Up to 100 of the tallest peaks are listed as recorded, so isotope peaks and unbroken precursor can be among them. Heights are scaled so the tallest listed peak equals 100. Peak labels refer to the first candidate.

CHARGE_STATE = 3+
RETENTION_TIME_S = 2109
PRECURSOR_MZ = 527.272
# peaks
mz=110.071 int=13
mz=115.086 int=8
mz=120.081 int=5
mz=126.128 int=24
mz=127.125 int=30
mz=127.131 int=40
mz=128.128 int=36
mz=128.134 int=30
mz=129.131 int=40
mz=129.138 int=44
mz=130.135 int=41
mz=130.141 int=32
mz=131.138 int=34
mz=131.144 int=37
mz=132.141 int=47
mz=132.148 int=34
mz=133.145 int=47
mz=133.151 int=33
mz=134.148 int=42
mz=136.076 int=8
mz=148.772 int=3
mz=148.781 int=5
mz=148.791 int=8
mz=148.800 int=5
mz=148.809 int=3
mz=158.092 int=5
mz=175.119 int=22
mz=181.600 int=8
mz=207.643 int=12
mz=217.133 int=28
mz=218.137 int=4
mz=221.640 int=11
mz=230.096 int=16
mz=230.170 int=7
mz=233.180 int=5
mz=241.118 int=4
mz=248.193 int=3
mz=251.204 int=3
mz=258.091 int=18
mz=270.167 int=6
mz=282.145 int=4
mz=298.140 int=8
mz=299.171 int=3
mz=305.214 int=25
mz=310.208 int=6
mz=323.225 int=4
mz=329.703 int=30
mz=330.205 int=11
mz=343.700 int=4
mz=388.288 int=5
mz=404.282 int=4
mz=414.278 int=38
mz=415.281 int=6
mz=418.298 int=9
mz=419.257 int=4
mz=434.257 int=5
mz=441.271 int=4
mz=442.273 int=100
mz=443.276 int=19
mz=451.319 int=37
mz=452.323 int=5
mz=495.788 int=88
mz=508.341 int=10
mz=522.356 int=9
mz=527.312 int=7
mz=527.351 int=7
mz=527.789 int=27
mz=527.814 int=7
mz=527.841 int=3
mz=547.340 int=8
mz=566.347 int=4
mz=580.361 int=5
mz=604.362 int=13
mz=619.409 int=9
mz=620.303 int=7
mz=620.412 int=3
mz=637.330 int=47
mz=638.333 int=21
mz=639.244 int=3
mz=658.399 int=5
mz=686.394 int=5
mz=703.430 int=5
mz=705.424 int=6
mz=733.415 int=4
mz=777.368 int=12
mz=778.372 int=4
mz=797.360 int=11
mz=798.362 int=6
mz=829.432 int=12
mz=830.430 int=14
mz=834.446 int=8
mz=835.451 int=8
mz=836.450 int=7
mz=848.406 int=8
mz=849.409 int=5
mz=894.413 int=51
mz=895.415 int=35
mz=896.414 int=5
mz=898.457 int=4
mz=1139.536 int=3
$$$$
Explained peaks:
110.071 → imm. H
120.081 → imm. F
126.128 → reporter
127.125 → reporter
127.131 → reporter
128.128 → reporter
128.134 → reporter
129.131 → reporter
129.138 → reporter
130.135 → reporter
130.141 → reporter
131.138 → reporter
131.144 → reporter
132.141 → reporter
132.148 → reporter
133.145 → reporter
133.151 → reporter
134.148 → reporter
136.076 → imm. Y
158.092 → y1-NH3
175.119 → y1
221.640 → b1²⁺
270.167 → b2²⁺
305.214 → whole tag
343.700 → b3²⁺
414.278 → a1
415.281 → a1 M+1
442.273 → b1
443.276 → b1 M+1
620.303 → y5-NH3
637.330 → y5
638.333 → y5 M+1
658.399 → a3
686.394 → b3
797.360 → y6
798.362 → y6 M+1
894.413 → y7
895.415 → y7 M+1
896.414 → y7 M+2
ID: [TMTpro]-HPFPC[Carbamidomethyl]PTTYR, 99%
Mods: a TMTpro tag on the N-terminus and carbamidomethylation on C5; Chemical formula: C66[13C]7H107N17[15N]2O18S; Theoretical neutral mass: 1578.7938 Da; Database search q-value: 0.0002; Protein match: NADPH--cytochrome P450 reductase (Por, P37040); Position in protein: 359-368; Taxon: Mus musculus; Observed mass: 1578.794 Da; Residues the ladder does not order: P6-Y9

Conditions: Biological source: Mus musculus. Peptides were generated by digestion with trypsin. Measured on Orbitrap Eclipse (HCD).